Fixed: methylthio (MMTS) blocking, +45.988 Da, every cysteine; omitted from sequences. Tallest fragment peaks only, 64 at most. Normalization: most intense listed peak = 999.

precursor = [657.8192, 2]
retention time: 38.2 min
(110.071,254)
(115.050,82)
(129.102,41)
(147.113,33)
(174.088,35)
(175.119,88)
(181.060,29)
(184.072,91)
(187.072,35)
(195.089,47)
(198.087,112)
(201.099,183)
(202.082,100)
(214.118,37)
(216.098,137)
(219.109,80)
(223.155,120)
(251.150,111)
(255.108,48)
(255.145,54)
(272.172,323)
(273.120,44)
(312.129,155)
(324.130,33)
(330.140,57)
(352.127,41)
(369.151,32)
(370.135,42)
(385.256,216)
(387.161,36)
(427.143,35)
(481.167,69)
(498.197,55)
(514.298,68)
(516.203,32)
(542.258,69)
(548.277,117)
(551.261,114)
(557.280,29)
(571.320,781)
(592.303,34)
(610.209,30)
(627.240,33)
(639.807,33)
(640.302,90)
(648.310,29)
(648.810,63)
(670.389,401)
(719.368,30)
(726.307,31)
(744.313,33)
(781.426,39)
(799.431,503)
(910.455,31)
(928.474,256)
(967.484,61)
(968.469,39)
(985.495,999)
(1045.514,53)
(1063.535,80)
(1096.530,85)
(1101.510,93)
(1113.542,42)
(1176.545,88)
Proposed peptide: GGSQGEEVGELPR
Chance of being right: 99%
PTMs: none | Molecular formula: C53H87N17O22 | Precursor error: +2.0 ppm | Intensity explained: 74% | Cleavages seen: 11 of 12 | Source protein: 2',3'-cyclic-nucleotide 3'-phosphodiesterase (Cnp, P13233)
Annotation: 985.495 = y9, 571.320 = y5, 799.431 = y7, 670.389 = y6, 272.172 = y2, 928.474 = y8, 385.256 = y3, 312.129 = b4-H2O, 216.098 = SQ internal, 548.277 = y10-H2O++, 198.087 = SQ-H2O internal, 202.082 = b3, 184.072 = b3-H2O, 175.119 = y1, 1096.530 = y10-NH3, 115.050 = b2, 514.298 = y4, 648.810 = p-H2O++, 967.484 = y9-H2O, 330.140 = b4, 498.197 = b6-H2O, 255.145 = y2-NH3, 255.108 = GSQ-H2O internal, 273.120 = GSQ internal, 370.135 = b5-NH3, 781.426 = y7-H2O, 968.469 = y9-NH3, 387.161 = b5, 187.072 = GE internal, 174.088 = a3, 744.313 = b8, 627.240 = b7-H2O, 516.203 = b6, 369.151 = b5-H2O, 726.307 = b8-H2O, 910.455 = y8-H2O, 557.280 = y10++

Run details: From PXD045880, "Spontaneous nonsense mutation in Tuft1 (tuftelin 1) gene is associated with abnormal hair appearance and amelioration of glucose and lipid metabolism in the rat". organism=Rattus norvegicus. Sample details: strain: BXH6 recombinant inbred; material: liver; genotype: wild type. Proteins were proteolysed with trypsin. Instrument: Orbitrap Exploris 480; fragmentation: HCD.